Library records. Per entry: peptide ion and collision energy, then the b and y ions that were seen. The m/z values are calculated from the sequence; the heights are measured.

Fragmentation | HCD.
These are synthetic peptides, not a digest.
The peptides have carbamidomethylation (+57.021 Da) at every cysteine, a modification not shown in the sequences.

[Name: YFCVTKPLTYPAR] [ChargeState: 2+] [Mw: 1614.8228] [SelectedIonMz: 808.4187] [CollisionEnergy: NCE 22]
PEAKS
175.1190: 68 [y(1)]
311.1390: 53 [b(2)]
343.2088: 118 [y(3)]
471.1697: 362 [b(3)]
506.2722: 74 [y(4)]
570.2381: 147 [b(4)]
607.3198: 76 [y(5)]
653.3528: 499 [y(11)²⁺]
671.2858: 151 [b(5)]
726.8870: 123 [y(12)²⁺]
817.4567: 1000 [y(7)]
945.5516: 171 [y(8)]
1046.5994: 504 [y(9)]
1145.6677: 127 [y(10)]
1305.6984: 100 [y(11)]

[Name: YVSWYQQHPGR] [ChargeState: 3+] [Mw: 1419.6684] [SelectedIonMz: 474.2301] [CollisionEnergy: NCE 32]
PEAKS
175.1190: 158 [y(1)]
232.1404: 83 [y(2)]
233.6297: 14 [y(4)²⁺]
263.1390: 202 [b(2)]
297.6590: 6 [y(5)²⁺]
329.1932: 1000 [y(3)]
350.1711: 24 [b(3)]
361.6883: 28 [y(6)²⁺]
443.2199: 371 [y(7)²⁺]
466.2521: 467 [y(4)]
536.2504: 115 [b(4)]
536.2596: 115 [y(8)²⁺]
579.7756: 309 [y(9)²⁺]
594.3107: 430 [y(5)]
629.3098: 33 [y(10)²⁺]
722.3693: 451 [y(6)]
885.4326: 669 [y(7)]
1071.5118: 20 [y(8)]
1158.5439: 9 [y(9)]

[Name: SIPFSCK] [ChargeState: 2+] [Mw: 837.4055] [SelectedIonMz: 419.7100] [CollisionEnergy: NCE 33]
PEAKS
147.1128: 280 [y(1)]
201.1234: 208 [b(2)]
307.1435: 149 [y(2)]
319.6520: 1000 [y(5)²⁺]
394.1755: 432 [y(3)]
541.2439: 512 [y(4)]
638.2966: 750 [y(5)]

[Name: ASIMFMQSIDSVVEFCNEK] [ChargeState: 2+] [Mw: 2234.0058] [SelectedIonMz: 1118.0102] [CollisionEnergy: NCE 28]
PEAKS
147.1128: 73 [y(1)]
272.1605: 119 [b(3)]
390.1983: 256 [y(3)]
403.2010: 142 [b(4)]
550.2290: 586 [y(4)]
681.3099: 96 [b(6)]
697.2974: 638 [y(5)]
826.3400: 594 [y(6)]
925.4084: 729 [y(7)]
1024.4768: 296 [y(8)]
1111.5088: 443 [y(9)]
1226.5358: 1000 [y(10)]
1339.6199: 343 [y(11)]
1426.6519: 596 [y(12)]
1554.7104: 283 [y(13)]
1685.7510: 266 [y(14)]